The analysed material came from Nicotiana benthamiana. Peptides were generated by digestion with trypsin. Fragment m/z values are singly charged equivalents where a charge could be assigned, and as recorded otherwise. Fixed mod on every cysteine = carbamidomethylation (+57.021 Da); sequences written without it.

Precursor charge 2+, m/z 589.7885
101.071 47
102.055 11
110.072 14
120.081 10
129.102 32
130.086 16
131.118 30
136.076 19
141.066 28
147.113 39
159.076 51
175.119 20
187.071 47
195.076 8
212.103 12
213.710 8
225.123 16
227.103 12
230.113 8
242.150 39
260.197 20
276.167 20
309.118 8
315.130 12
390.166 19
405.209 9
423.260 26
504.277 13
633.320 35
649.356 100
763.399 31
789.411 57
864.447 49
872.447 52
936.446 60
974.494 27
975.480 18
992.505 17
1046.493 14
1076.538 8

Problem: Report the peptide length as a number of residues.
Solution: 10 residues in total.

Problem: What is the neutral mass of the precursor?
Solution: 1177.562 Da, found by subtracting 1.00728 from the m/z and multiplying the difference by 2.

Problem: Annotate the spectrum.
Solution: {"101.071": "imm(Q)", "102.055": "imm(E)", "129.102": "y1-H2O", "130.086": "y1-NH3", "136.076": "imm(Y)", "147.113": "y1", "159.076": "a2", "187.071": "b2", "212.103": "NP internal", "227.103": "PE internal", "230.113": "QT internal", "260.197": "y2", "315.130": "b3", "390.166": "PEY internal", "423.260": "y3", "649.356": "y5", "763.399": "y6", "864.447": "y7", "974.494": "y8-H2O", "975.480": "y8-NH3", "992.505": "y8"}

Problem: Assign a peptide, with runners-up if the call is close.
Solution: GEQTNPEYLK
Estimated confidence: near certain

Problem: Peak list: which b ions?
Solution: b2 and b3.